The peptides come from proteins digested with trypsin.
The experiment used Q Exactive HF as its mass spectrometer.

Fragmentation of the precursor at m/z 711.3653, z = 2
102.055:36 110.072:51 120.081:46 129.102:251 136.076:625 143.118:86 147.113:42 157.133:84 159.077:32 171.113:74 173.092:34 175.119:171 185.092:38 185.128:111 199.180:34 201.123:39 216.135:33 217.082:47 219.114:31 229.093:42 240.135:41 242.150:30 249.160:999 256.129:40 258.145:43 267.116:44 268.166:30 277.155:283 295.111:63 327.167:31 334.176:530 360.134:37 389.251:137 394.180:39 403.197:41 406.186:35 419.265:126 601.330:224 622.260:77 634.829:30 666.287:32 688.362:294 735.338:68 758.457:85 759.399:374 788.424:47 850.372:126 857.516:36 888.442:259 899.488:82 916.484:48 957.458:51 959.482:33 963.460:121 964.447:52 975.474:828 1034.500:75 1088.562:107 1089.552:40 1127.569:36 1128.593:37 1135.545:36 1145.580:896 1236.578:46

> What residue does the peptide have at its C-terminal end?
R, that is, arginine.

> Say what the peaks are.
a2 = 249.160, y11 = 1145.580, y9 = 975.474, imm(Y) = 136.076, b3 = 334.176, y7 = 759.399, y6 = 688.362, b2 = 277.155, y8 = 888.442, y5 = 601.330, y1 = 175.119, y3 = 389.251, y10 = 1088.562, internal-IG-28 = 143.118, internal-IG = 171.113, y9-18 = 957.458, internal-SE = 217.082, internal-GLS = 258.145, internal-GLS-18 = 240.135, internal-ASP = 256.129, internal-LS = 201.123, internal-SP = 185.092, imm(E) = 102.055, y11-18 = 1127.569, internal-AS = 159.077

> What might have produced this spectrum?
YIGLSEASPDTIR (firm, 99%)

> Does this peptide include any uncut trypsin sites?
There are none.

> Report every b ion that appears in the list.
b2 and b3.